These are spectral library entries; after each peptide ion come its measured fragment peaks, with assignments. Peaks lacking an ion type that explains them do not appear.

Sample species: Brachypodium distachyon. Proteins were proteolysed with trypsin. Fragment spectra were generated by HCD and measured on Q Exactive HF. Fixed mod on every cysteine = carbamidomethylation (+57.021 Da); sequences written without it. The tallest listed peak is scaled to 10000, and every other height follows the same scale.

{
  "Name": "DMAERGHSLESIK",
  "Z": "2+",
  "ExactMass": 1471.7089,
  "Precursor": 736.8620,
  "mz_values": [110.072,129.102,130.087,147.113,260.198,347.229,442.687,476.272,499.229,563.749,598.261,607.268,654.803,679.347,727.859,728.352,797.343,997.449,1126.495],
  "intensity_values": [1667,8994,5205,9660,3250,5285,2340,1810,1610,3434,10000,6707,1989,4379,3101,4186,2074,1760,3799],
  "label": ["imm(H)","y1-H2O+","y1-NH3+","y1+","y2+","y3+","b8++","y4+","b9++","b10++","b11-H2O++","b11++","b12-H2O++","y12++","p-H2O++","p-NH3++","b7+","b9+","b10+"]
}
Estimated confidence: 99%

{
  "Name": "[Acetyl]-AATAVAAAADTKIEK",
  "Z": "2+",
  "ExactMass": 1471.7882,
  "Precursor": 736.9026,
  "mz_values": [129.102,147.113,155.081,173.092,185.092,258.144,268.129,276.156,286.139,339.166,357.177,456.245,527.282,618.383,733.405,804.447,875.484,946.519,1017.559,1116.623],
  "intensity_values": [3311,2021,1783,2878,1819,1515,5801,901,3450,10000,8120,4963,2732,1340,941,1777,2186,3447,5547,2456],
  "label": ["y1-H2O+","y1+","internal-AT-H2O","internal-AT","b2+","a3+","b3-H2O+","y2+","b3+","b4-H2O+","b4+","b5+","b6+","y5+","y6+","y7+","y8+","y9+","y10+","y11+"]
}
Estimated confidence: 99%

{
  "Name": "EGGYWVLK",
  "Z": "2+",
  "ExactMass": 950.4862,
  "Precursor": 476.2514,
  "mz_values": [129.102,130.086,136.076,147.113,159.092,169.061,242.186,258.162,260.197,286.154,350.150,359.265,389.144,407.170,545.345,575.225,708.412],
  "intensity_values": [5317,3164,10000,6016,5254,2029,738,676,5469,1170,555,2915,862,580,3196,2268,340],
  "label": ["y1-H2O+","y1-NH3+","imm(Y)","y1+","imm(W)","b2-H2O+","y2-H2O+","internal-WV-CO","y2+","internal-WV","internal-YW","y3+","b4-H2O+","internal-GYW","y4+","b5-H2O+","y5+"]
}
Estimated confidence: 99%

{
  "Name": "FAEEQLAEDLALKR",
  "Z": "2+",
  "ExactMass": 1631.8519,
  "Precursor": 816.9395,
  "mz_values": [120.081,175.119,191.118,201.087,219.113,240.097,241.080,258.109,259.093,303.213,330.132,348.156,369.141,387.150,416.296,449.205,458.190,477.201,487.336,600.419,605.256,707.875,715.447,718.337,844.493,915.526,1028.609,1139.643,1156.662,1285.720],
  "intensity_values": [4470,4651,4080,1473,6655,654,1417,1432,2194,1740,1080,3674,1592,1262,1328,672,635,1981,1791,3369,1549,1124,2546,1036,3884,10000,6016,760,2316,1747],
  "label": ["imm(F)","y1+","a2+","internal-AE","b2+","internal-EQ-H2O","internal-EE-H2O","internal-EQ","internal-EE","y2+","internal-AEE","b3+","internal-EEQ-H2O","internal-EEQ","y3+","a4+","internal-AEEQ","b4+","y4+","y5+","b5+","y12++","y6+","b6+","y7+","y8+","y9+","y10-NH3+","y10+","y11+"]
}
Estimated confidence: 99%